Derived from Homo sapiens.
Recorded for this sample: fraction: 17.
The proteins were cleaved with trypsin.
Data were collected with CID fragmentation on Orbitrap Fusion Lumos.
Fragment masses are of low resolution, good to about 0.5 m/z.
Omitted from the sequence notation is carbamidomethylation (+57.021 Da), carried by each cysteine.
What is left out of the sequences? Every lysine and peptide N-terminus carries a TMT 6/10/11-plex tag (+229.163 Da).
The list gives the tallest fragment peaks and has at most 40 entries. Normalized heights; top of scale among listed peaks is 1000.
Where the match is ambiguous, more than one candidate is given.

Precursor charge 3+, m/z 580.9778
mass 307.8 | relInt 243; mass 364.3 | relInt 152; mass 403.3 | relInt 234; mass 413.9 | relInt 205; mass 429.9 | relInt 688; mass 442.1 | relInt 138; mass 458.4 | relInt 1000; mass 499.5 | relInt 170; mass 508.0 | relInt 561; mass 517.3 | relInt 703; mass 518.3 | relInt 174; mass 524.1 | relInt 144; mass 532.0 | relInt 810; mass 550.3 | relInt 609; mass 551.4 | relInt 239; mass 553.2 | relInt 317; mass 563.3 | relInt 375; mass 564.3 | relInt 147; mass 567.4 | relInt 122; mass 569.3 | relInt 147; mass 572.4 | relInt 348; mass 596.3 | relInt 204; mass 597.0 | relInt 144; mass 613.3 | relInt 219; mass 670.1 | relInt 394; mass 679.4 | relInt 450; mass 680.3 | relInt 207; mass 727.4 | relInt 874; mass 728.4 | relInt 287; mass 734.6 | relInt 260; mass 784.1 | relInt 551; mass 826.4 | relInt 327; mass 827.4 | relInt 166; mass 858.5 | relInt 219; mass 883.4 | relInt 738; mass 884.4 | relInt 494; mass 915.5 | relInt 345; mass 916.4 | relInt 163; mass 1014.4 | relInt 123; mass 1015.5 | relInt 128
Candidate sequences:
1. SSIPLMGFEFEVR, 0.99
Modified residues: only the fixed ones
Molecular formula: C77[13C]4H126N17[15N]O22S
Calculated monoisotopic mass: 1739.9119 Da
Error: -0.2 ppm
Intensity explained: 85%
From protein: WD repeat and FYVE domain-containing protein 2 (WDFY2, Q96P53)
Observed mass: 1739.912 Da
Order not shown by the fragments: S1-I3
Annotated peaks:
403.3	y_3 +EVR
550.3	y_4 +F
679.4	y_5 +E
826.4	y_6 +F
413.9	y_6++
883.4	y_7 +G
442.1	y_7++
1014.4	y_8 +M
508.0	y_8++
613.3	y_10++ +PL
517.3	b_3 +SSI
307.8	b_4++ +P
727.4	b_5 +L
364.3	b_5++
858.5	b_6 +M
429.9	b_6++
915.5	b_7 +G
458.4	b_7++
532.0	b_8++ +F
670.1	b_10++ +EF
734.6	b_11++ +E
784.1	b_12++ +V
596.3	b_9++ or b_4-H2O
518.3	b_3 isotope
551.4	y_4 isotope
680.3	y_5 isotope
728.4	b_5 isotope
827.4	y_6 isotope
884.4	y_7 isotope
916.4	b_7 isotope